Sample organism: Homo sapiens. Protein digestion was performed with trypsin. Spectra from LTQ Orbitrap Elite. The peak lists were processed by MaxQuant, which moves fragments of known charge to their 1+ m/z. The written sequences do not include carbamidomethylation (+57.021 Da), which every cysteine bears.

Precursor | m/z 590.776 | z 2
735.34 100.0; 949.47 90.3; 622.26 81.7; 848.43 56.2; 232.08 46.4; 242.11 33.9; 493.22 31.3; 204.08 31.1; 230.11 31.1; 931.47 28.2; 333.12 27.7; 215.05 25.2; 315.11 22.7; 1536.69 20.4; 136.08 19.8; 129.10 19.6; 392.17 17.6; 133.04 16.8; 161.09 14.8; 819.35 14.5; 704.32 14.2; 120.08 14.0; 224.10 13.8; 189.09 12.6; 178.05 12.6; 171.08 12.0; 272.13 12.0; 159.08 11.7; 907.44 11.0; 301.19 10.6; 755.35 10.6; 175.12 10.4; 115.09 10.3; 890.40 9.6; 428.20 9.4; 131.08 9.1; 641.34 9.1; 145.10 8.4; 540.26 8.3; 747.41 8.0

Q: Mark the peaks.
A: 735.34 y(6) | 949.47 y(8) | 622.26 y(5) | 848.43 y(7) | 232.08 b(2) | 493.22 y(4) | 204.08 a(2) | 931.47 y(8)-H2O | 333.12 b(3) | 315.11 b(3)-H2O | 392.17 y(3) | 133.04 imm C(cam) | 175.12 y(1) | 428.20 b(4)-H2O

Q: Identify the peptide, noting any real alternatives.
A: ACTLLETCGR, almost certain

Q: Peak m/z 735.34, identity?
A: mz=735.34; ion=y(6); description=the last 6 residues (LETCGR), charge 1+

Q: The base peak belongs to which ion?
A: m/z 735.34 is due to y(6), that is, the last 6 residues (LETCGR), charge 1+.